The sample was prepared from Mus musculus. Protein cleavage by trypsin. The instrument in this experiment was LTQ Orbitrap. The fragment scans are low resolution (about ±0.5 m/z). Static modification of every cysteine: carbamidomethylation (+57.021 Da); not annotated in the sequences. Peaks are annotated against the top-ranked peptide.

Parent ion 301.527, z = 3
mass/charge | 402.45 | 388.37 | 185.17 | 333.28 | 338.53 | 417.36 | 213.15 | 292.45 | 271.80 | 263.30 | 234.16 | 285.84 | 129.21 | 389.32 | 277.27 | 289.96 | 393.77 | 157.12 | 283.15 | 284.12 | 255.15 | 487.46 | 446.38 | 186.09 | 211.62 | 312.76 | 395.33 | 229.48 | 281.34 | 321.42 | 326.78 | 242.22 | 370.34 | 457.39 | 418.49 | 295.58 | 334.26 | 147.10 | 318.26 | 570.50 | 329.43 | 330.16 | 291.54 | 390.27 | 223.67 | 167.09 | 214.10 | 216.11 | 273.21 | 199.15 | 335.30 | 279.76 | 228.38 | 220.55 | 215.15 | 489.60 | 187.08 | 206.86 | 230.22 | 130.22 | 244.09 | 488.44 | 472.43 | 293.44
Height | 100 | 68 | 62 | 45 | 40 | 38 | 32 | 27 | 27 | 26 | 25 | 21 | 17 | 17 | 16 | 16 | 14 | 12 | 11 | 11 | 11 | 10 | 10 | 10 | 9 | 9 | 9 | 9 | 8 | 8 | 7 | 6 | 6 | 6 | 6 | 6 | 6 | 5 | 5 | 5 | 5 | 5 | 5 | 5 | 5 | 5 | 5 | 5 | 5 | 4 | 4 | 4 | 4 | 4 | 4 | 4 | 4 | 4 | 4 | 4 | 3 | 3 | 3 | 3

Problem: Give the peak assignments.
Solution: 147.10 is y1+ +K, 234.16 is y2+ +S, 333.28 is y3+ +V, 446.38 is y4+ +L, 338.53 is y6++ +TQ, 402.45 is y7++ +K, 457.39 is b4+, 229.48 is b4++, 570.50 is b5+ +L, 285.84 is b5++, 129.21 is y1-H2O+

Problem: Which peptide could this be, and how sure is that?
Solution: VKTQLVSK, 0.99

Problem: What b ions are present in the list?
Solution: b4 and b5.

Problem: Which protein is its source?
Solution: MORC family CW-type zinc finger protein 3 (Morc3, F7BJB9), residues 273 to 280.

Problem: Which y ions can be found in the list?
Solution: y1, y2, y3, y4, y6 and y7.

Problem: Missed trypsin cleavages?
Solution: missed=1; after K2.